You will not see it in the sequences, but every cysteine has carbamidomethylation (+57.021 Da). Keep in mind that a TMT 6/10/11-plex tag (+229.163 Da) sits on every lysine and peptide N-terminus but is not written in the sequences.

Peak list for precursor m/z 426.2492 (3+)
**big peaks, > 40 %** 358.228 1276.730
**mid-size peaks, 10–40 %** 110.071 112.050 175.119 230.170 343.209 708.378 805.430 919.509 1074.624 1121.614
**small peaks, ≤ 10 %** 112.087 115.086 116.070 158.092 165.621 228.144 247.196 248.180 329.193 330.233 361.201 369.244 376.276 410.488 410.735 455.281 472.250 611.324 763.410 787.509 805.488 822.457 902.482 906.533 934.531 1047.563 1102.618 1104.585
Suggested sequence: QPPPREPAR, very strong, 99%
Calculated monoisotopic mass: 1275.7251 Da; Error: +0.6 ppm; Explained intensity: 78%; Bonds covered: 5 of 8; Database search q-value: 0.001; Protein: GRB10-interacting GYF protein 1 (GIGYF1, O75420); Position in protein: 788-796; Neutral mass: 1275.726 Da
What each peak is:
112.087 → imm(R-17)
158.092 → y(1)-17
175.119 → y(1)
228.144 → y(2)-18
230.170 → tag ion
330.233 → a(1)
343.209 → y(3)
358.228 → b(1)
455.281 → b(2)
472.250 → y(4)
611.324 → y(5)-17
708.378 → y(6)-17
805.430 → y(7)-17
805.488 → b(5)
822.457 → y(7)
902.482 → y(8)-17
906.533 → a(6)
919.509 → y(8)
934.531 → b(6)
1074.624 → a(8)
1102.618 → b(8)
1276.730 → precursor

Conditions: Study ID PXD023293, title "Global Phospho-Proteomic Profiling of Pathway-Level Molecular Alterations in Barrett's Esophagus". Source organism: Homo sapiens. Sample details: material: esophageal biopsy; multiplexed: Barrett's esophagus, paired adjacent normal and non-Barrett's control biopsies. The proteins underwent trypsin digestion. Instrument = Q Exactive HF-X. The software merged each recognised isotope cluster into one peak at charge 1.